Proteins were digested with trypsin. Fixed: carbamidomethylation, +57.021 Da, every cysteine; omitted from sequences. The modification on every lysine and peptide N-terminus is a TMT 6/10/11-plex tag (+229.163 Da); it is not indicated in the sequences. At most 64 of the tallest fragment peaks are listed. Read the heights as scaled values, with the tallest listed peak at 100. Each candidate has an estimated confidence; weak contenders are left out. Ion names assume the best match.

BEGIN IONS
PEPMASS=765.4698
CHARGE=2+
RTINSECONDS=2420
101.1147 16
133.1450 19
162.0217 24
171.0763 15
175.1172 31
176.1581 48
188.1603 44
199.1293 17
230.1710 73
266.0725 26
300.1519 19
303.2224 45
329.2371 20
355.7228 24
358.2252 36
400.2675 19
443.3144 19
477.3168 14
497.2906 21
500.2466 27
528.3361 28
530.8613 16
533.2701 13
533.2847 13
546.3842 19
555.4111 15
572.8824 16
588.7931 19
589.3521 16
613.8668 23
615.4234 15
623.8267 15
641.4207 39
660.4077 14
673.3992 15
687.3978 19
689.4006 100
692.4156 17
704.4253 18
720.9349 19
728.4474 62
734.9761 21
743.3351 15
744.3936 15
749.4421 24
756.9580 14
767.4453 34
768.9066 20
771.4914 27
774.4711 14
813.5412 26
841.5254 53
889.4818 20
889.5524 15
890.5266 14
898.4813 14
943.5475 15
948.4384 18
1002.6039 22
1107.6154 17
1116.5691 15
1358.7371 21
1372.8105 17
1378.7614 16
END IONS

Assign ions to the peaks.
689.4006 y(4) | 1002.6039 y(7) +LSI | 358.2252 b(2) +GA | 528.3361 b(4) +LG | 641.4207 b(5) +L | 728.4474 b(6) +S | 841.5254 b(7) +I | 613.8668 y(10)-NH3++ | 443.3144 a(3) | 813.5412 a(7) | 756.9580 prec-NH3++ | 230.1710 cleaved tag

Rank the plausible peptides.
GALGLSIPSEK (0.98)

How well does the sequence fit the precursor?
Against the calculated m/z of 765.4688, the error is +1.3 ppm.

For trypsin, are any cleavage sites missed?
There are none.

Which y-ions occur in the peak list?
y4 and y7.

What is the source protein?
Pyruvate kinase (HaLaN_06264, A0A699YSZ4, Haematococcus lacustris), residues 269 to 279; number of other genes with the same peptide: 1.